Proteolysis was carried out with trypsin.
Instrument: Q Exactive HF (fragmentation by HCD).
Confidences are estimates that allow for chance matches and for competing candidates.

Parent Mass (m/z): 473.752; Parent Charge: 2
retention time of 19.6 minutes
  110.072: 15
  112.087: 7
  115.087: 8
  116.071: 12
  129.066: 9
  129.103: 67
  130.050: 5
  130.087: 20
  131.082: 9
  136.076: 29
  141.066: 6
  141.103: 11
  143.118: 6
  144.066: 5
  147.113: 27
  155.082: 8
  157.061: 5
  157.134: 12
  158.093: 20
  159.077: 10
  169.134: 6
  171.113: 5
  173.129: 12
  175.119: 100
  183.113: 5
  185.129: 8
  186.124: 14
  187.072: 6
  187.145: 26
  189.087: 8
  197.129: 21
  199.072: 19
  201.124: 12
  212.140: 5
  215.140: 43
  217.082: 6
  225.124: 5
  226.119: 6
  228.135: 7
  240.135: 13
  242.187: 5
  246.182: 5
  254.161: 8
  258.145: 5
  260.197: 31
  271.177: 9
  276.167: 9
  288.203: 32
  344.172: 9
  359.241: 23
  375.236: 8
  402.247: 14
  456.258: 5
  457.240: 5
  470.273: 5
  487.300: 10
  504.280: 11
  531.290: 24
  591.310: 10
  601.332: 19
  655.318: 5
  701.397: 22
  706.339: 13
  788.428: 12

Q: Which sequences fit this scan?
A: ASSGLEQVR, probable, 90%

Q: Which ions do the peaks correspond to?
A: 112.087 immonium R-NH3, 131.082 a2, 141.066 b2-H2O, 158.093 y1-NH3, 159.077 b2, 175.119 y1, 240.135 internal SGL-H2O, 258.145 internal SGL, 402.247 y3, 531.290 y4, 701.397 y6, 788.428 y7
Probably mixed in: ELDSEVTR (2+, m/z 474.74): 276.167 y2, 375.236 y3, 504.280 y4, 591.310 y5, 706.339 y6